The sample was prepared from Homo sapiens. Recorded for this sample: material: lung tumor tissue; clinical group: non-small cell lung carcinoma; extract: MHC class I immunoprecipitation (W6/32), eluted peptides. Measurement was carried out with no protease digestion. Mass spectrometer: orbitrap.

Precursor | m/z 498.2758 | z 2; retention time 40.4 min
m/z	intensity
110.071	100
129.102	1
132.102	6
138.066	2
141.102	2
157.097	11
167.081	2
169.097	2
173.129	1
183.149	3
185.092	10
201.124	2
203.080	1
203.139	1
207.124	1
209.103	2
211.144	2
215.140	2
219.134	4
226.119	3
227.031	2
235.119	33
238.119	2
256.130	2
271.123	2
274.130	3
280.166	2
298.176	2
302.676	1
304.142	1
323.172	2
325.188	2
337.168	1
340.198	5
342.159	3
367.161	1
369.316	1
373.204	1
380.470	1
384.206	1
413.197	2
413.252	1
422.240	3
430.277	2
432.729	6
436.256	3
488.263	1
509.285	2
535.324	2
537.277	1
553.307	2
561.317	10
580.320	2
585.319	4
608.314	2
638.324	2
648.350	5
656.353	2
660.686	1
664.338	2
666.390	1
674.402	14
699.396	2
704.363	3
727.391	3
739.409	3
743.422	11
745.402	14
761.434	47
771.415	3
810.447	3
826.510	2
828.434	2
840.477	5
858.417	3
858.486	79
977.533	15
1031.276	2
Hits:
1. HPSIMRAAL [confident]
Modified residues: none
Elemental formula: C43H74N14O11S
Calculated mass: 994.5382 Da
Matched intensity: 73%
Bonds covered: 7 of 8
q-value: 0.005
Organism: Homo sapiens
Measured neutral mass: 994.537 Da
Order not shown by the fragments: R6-A7
Fragment annotation:
110.07 imm H
132.10 y1
157.10 internal PS-CO
167.08 internal PS-H2O
173.13 internal SI-CO
185.09 internal PS
201.12 internal SI
203.14 y2
207.12 a2
235.12 b2
280.17 internal PSI-H2O
298.18 internal PSI
304.14 b3-H2O
413.25 y4-NH3
430.28 y4
432.73 b8^2+
488.26 internal SIMR
561.32 y5
585.32 internal PSIMR
656.35 internal PSIMRA
674.40 y6
704.36 b6-H2O
743.42 y7-H2O
761.43 y7
840.48 y8-H2O
858.49 y8